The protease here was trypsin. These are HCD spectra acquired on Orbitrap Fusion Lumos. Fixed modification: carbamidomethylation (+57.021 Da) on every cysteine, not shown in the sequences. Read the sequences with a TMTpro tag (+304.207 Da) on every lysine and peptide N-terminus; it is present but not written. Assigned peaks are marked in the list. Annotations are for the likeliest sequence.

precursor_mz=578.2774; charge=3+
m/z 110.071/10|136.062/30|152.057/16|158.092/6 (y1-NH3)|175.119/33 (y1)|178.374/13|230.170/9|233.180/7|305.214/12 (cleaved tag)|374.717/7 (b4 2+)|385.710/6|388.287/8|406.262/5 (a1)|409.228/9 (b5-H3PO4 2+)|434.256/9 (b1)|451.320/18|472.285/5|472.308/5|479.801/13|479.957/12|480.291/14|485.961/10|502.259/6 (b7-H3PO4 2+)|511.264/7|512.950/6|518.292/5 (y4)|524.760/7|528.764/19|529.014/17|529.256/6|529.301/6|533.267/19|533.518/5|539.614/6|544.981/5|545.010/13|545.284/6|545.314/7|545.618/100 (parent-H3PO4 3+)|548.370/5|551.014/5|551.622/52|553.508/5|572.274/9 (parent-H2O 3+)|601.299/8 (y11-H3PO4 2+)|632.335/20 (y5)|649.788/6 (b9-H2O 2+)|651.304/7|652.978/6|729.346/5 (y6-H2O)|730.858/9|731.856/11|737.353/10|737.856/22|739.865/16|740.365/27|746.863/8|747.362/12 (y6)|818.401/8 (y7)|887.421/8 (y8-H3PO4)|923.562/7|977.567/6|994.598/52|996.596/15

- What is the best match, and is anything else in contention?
  EGTRS[Phospho]ADNTLER (0.95)

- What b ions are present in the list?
  b1 and b4.

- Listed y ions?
  y1, y4, y5, y6 and y7.